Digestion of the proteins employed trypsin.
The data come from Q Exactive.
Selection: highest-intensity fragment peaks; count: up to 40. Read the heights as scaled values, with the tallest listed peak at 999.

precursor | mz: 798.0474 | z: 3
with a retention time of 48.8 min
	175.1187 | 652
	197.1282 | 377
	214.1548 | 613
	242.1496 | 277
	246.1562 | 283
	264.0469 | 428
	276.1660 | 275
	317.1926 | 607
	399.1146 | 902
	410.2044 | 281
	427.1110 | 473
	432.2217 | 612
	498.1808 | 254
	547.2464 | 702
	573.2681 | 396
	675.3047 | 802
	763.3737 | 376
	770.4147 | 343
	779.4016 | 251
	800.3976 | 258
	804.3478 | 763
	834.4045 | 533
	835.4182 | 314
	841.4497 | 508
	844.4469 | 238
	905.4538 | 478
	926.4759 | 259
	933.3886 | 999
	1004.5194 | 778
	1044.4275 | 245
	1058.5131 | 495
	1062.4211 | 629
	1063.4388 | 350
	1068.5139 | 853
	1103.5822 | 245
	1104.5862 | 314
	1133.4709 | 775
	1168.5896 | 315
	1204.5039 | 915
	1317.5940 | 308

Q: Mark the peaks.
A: 175.1187 is y1 +R | 246.1562 is y2 +A | 317.1926 is y3 +A | 432.2217 is y4 +D | 547.2464 is y5 +D | 675.3047 is y6 +Q | 804.3478 is y7 +E | 933.3886 is y8 +E | 1133.4709 is y10 +AE | 1204.5039 is y11 +A | 1317.5940 is y12 +I | 242.1496 is b2 +QL | 1044.4275 is y9-H2O | 410.2044 is b4-NH3 | 573.2681 is b5-NH3 | 800.3976 is b7-H2O | 1058.5131 is b9-NH3 | 214.1548 is a2

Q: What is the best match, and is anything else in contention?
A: QLANYLDKEIAAEEEQDDAAR
Chance of being right: 99%

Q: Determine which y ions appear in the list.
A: y1, y2, y3, y4, y5, y6, y7, y8, y10, y11 and y12.

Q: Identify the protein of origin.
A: ATP synthase subunit b (Q0PXW9), residues 118 to 138.